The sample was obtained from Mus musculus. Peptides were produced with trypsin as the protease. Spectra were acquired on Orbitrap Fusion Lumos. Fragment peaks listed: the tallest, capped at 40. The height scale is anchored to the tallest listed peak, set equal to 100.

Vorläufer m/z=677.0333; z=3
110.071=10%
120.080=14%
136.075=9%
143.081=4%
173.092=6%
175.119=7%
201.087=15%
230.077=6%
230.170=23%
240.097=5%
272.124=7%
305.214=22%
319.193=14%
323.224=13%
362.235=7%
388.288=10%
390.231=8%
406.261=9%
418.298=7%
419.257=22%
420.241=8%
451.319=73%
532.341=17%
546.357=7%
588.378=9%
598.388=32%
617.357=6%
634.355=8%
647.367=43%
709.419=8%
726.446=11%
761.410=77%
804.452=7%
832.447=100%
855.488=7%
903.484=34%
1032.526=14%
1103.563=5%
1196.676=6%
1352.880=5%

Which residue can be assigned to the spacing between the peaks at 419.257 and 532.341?
Delta = 113.084; match: leucine or isoleucine (L/I) (residue mass 113.084).

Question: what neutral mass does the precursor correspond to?
Computed: 2028.078 Da. Method: (m/z − 1.00728) × 3.

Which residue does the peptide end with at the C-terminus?
Lysine, i.e. K.

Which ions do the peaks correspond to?
- 451.32: y1+ +K(tmtpro)
- 598.39: y2+ +F
- 726.45: y3+ +Q
- 855.49: y4+ +E
- 419.26: b1+ +(tmtpro)-N
- 532.34: b2+ +L
- 647.37: b3+ +D
- 761.41: b4+ +N
- 832.45: b5+ +A
- 903.48: b6+ +A
- 1032.53: b7+ +E
- 1103.56: b8+ +A
- 709.42: y3-NH3+
- 804.45: a5+
- 143.08: int. AA
- 173.09: int. AE-CO
- 201.09: int. AE
- 230.08: int. DN
- 272.12: int. AAE
- 120.08: F immonium
- 305.21: intact tag

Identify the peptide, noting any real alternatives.
  (tmtpro)-NLDNAAEAAEQFK(tmtpro) (firm)

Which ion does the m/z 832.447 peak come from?
m/z 832.447 is labelled b5+, which refers to the first 5 residues (NLDNA), charge 1+.

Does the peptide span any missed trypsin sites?
There are none.

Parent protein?
DnaJ homolog subfamily C member 21 (Dnajc21, E9Q8D0), residues 35 to 47.